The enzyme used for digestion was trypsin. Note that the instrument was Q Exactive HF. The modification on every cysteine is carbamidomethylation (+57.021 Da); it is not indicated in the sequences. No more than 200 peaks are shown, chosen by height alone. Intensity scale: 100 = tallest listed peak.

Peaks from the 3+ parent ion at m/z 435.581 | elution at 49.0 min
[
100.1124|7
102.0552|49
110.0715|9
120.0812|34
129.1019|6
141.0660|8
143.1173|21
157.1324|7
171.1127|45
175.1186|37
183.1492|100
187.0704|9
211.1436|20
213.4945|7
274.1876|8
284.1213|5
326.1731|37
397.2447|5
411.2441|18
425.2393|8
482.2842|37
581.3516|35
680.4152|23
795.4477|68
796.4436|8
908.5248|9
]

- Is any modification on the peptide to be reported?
  No modifications to list.

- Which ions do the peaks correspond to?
  * 175.12 = y1+ +R
* 274.19 = y2+ +V
* 411.24 = y3+ +H
* 482.28 = y4+ +A
* 581.35 = y5+ +V
* 680.42 = y6+ +V
* 795.45 = y7+ +D
* 908.52 = y8+ +I
* 171.11 = b2+ +LG
* 143.12 = a2+
* 183.15 = int(PI-CO)
* 187.07 = int(GE)
* 211.14 = int(PI)
* 284.12 = int(GEP)
* 326.17 = int(PID)
* 425.24 = int(PIDV)
* 102.06 = imm E
* 110.07 = imm H

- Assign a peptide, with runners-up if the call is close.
  LGEPIDVVAHVR (prob. 0.99)